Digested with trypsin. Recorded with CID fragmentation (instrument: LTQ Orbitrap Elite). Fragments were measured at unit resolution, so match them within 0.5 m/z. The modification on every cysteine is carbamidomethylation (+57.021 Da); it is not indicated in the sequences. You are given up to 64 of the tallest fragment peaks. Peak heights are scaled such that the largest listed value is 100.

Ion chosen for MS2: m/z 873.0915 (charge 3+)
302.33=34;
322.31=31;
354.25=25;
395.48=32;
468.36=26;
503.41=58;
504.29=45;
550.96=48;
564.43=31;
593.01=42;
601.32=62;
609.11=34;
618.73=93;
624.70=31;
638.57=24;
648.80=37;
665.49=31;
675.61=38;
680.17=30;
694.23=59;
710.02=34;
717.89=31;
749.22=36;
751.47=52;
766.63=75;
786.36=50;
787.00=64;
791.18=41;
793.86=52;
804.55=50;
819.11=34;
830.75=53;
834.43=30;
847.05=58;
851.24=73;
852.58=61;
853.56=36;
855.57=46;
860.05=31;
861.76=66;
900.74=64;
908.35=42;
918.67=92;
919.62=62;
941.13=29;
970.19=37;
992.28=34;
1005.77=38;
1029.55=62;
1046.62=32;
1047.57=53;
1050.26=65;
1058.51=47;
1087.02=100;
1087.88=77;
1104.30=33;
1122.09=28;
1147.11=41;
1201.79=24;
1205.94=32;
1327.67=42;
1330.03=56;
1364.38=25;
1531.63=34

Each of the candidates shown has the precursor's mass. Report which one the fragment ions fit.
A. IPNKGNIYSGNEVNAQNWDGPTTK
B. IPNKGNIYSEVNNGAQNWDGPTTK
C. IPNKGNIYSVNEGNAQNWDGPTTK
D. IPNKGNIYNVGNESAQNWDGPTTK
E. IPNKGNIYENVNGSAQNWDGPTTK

Option C, IPNKGNIYSVNEGNAQNWDGPTTK.

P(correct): 99%
Peak assignments: 503.41 = y5 | 618.73 = y6 | 804.55 = y7 | 918.67 = y8 | 1046.62 = y9 | 766.63 = y14^2 | 941.13 = y17^2 | 1147.11 = y21^2 | 624.70 = b6 | 900.74 = b8 | 1330.03 = b12 | 665.49 = b12^2 | 694.23 = b13^2 | 919.62 = y8+i